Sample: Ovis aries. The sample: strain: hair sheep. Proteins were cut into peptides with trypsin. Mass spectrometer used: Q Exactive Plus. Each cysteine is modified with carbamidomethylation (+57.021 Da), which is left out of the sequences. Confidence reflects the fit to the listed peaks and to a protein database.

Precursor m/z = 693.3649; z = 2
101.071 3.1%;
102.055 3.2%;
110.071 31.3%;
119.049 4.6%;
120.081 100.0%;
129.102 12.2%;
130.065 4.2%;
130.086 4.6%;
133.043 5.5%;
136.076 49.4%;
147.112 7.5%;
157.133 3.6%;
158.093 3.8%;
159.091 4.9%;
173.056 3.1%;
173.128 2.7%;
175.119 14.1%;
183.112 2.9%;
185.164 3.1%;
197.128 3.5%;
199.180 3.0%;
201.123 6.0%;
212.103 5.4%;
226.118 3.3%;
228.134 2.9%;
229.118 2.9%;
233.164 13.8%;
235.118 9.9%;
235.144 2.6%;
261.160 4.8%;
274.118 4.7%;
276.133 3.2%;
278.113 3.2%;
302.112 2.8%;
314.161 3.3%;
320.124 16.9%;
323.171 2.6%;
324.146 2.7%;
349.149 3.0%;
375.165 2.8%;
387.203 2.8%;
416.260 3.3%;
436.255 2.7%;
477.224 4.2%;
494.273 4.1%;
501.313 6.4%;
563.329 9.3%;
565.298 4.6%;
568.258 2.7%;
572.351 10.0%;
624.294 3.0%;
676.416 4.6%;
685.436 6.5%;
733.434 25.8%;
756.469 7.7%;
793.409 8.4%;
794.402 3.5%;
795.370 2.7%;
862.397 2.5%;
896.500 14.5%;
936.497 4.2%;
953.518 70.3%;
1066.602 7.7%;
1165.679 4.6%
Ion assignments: y1 = 175.119, y3 = 416.260, y4 = 563.329, y5 = 676.416, y6 = 733.434, y7 = 896.500, y8 = 953.518, y9 = 1066.602, b2 = 173.056, b3 = 320.124, y1-17 = 158.093, y8-17 = 936.497, b3-18 = 302.112, internal FI-28 = 233.164, internal FI = 261.160, internal FQ = 276.133, internal GYG = 278.113, immonium Q = 101.071, immonium F = 120.081, immonium Y = 136.076
Assignment: GDFIGYGLFQIR, near certain, 99%
Precursor mass error: +0.9 ppm
Share of listed intensity explained: 61%
Measured neutral mass: 1384.715 Da
Order taken from the database: G1-D2, Q10-I11